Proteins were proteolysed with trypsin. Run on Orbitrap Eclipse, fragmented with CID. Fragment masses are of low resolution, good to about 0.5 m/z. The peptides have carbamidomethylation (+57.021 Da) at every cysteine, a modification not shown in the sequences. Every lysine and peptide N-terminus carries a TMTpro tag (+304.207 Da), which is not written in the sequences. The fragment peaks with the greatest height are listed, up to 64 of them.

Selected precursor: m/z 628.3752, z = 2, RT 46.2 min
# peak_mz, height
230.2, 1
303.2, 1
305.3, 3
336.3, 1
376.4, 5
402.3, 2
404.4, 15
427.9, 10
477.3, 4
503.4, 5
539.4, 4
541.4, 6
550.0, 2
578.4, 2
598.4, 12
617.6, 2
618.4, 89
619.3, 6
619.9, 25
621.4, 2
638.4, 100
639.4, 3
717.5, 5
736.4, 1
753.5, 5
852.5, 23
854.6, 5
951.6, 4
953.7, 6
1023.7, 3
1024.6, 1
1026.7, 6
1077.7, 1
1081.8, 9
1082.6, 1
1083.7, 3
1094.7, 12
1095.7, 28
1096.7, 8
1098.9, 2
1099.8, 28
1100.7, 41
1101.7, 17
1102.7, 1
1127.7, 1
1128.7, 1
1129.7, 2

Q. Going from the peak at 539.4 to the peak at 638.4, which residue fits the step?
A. The separation is 99.0, consistent with valine (V) at residue mass 99.1.

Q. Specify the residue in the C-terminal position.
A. It is arginine (R).

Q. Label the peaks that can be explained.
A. y3 +VQR = 402.3 | y4 +H = 539.4 | y5 +V = 638.4 | y6 +D = 753.5 | y7 +V = 852.5 | b1 +V = 404.4 | b2 +V = 503.4 | b3 +D = 618.4 | b4 +V = 717.5 | b5 +H = 854.6 | b5(2+) = 427.9 | b6 +V = 953.7 | b6(2+) = 477.3 | b7 +Q = 1081.8 | b7(2+) = 541.4 | y5-NH3 = 621.4 | a1 = 376.4 | b3 iso1 = 619.3 | y5 iso1 = 639.4

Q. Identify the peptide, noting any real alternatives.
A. VVDVHVQR, probability 99%

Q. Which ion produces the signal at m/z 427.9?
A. m/z 427.9 represents b5(2+), namely the first 5 residues (VVDVH), charge 2+.

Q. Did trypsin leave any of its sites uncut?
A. No site was missed.

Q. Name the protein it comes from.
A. Transcriptional regulatory protein CseB (DEJ47_21285, A0A5P2BDU2), residues 208 to 215; number of other genes with the same peptide: 5.